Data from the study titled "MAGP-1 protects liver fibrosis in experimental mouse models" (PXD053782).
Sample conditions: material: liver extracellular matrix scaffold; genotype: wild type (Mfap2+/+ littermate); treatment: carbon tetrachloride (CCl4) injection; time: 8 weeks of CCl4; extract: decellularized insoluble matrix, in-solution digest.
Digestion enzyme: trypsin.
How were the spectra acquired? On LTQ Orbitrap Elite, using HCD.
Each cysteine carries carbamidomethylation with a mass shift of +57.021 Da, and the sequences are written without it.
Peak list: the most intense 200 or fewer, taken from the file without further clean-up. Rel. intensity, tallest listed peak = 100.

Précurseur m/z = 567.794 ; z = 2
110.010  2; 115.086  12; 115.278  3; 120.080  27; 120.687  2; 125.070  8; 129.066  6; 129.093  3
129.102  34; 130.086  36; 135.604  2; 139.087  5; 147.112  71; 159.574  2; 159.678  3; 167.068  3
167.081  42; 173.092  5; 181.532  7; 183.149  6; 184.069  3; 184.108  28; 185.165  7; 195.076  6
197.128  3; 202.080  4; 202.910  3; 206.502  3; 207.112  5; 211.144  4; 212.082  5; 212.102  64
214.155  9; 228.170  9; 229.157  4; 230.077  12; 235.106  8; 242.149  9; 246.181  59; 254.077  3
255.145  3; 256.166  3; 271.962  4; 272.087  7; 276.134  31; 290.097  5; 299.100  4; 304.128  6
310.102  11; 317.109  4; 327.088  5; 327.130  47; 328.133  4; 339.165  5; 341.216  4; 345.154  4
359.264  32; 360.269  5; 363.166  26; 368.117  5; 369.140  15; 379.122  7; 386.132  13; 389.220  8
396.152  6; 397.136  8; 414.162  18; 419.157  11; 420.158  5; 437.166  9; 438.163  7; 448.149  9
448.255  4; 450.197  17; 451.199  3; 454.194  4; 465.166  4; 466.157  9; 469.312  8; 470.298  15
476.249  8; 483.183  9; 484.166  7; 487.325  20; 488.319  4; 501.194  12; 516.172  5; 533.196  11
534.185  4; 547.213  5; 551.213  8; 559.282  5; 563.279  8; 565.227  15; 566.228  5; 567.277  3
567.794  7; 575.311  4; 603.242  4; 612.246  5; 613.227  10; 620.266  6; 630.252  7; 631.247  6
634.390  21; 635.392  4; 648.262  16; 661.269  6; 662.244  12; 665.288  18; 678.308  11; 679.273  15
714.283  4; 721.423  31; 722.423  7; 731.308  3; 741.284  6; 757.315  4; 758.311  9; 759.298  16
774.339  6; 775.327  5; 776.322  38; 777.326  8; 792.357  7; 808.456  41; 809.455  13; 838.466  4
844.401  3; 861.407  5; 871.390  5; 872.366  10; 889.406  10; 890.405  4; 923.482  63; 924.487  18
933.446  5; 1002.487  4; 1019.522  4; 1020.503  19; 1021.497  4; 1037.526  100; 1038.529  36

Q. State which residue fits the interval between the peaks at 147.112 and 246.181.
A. The gap is 99.069, which matches valine (V), residue mass 99.068.

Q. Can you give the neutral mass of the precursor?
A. In daltons, 1133.573, from (m/z − 1.00728) × 2.

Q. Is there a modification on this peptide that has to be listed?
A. The answer is no.

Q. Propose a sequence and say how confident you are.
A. {"PNDSSFQIVK": 0.99}

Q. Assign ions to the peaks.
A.
y1: 147.112
y2: 246.181
y3: 359.264
y4: 487.325
y5: 634.390
y6: 721.423
y7: 808.456
y8: 923.482
y9: 1037.526
b2: 212.102
b3: 327.130
b4: 414.162
b5: 501.194
b6: 648.262
b7: 776.322
b8: 889.406
y1-H2O: 129.102
y1-NH3: 130.086
y2-H2O: 228.170
y2-NH3: 229.157
y4-H2O: 469.312
y4-NH3: 470.298
y9-H2O: 1019.522
y9-NH3: 1020.503
b2-NH3: 195.076
b3-NH3: 310.102
b4-H2O: 396.152
b4-NH3: 397.136
b5-H2O: 483.183
b5-NH3: 484.166
b6-H2O: 630.252
b7-H2O: 758.311
b7-NH3: 759.298
b8-H2O: 871.390
a2: 184.108
a6: 620.266
a8: 861.407
prec-NH3++: 559.282
prec++: 567.794
ND-CO internal: 202.080
SF-CO internal: 207.112
QI-CO internal: 214.155
ND internal: 230.077
SF internal: 235.106
QI internal: 242.149
DSS-H2O internal: 272.087
FQ internal: 276.134
DSS internal: 290.097
NDS-H2O internal: 299.100
NDS internal: 317.109
QIV internal: 341.216
SFQ-H2O internal: 345.154
SFQ internal: 363.166
FQI internal: 389.220
DSSF internal: 437.166
SSFQ internal: 450.197
SFQI internal: 476.249
immonium F: 120.080
b3 isotope: 328.133
y3 isotope: 360.269
SSFQ internal isotope: 451.199
y5 isotope: 635.392
y6 isotope: 722.423
b7 isotope: 777.326
y7 isotope: 809.455
b8 isotope: 890.405
y8 isotope: 924.487
y9-NH3 isotope: 1021.497
y9 isotope: 1038.529

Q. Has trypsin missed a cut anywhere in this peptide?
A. Count: 0.

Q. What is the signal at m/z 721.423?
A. The annotation at m/z 721.423 is y6, which stands for the last 6 residues (SFQIVK), charge 1+.

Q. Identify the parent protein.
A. Arginase-1 (Arg1, Q61176), residues 59 to 68.